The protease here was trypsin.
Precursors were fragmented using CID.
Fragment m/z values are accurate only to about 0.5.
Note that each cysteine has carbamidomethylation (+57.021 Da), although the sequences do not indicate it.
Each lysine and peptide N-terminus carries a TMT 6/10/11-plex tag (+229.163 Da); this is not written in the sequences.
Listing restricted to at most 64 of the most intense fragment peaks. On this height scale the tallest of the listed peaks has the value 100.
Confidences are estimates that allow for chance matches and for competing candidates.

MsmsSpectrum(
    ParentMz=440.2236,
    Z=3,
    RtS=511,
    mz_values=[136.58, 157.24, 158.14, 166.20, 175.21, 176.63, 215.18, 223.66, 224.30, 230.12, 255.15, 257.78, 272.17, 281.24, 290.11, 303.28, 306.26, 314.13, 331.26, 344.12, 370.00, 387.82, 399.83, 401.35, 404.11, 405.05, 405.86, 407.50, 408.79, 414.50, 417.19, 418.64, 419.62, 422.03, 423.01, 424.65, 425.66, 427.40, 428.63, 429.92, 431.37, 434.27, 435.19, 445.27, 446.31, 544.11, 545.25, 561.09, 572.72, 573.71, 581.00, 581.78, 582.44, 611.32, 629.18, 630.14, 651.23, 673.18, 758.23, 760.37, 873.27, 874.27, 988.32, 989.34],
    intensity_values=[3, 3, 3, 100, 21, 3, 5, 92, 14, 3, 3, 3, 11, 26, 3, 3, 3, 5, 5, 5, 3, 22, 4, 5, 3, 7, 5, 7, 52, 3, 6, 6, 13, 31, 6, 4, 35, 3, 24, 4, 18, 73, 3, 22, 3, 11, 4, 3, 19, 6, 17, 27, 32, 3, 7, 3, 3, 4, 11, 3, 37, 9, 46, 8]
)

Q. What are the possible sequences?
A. NTPSEDDRR
Posterior probability: 99%
Alternatives: none close

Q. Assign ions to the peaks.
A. 166.20 (y2^2), 223.66 (y3^2), 561.09 (y4), 281.24 (y4^2), 344.12 (b1), 445.27 (b2), 629.18 (b4), 758.23 (b5), 873.27 (b6), 988.32 (b7), 572.72 (b8^2), 314.13 (y2-17), 544.11 (y4-17), 272.17 (y4-18^2), 673.18 (y5-17), 417.19 (a2), 434.27 (p-18^3), 446.31 (b2 iso1), 545.25 (y4-17 iso1), 630.14 (b4 iso1), 989.34 (b7 iso1)

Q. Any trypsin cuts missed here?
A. 1, on the C-terminal side of R8.

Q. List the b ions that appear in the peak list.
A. b1, b2, b4, b5, b6, b7 and b8.

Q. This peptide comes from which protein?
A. Brefeldin A-inhibited guanine nucleotide-exchange protein 3 (Arfgef3, Q3UGY8), residues 1954 to 1962.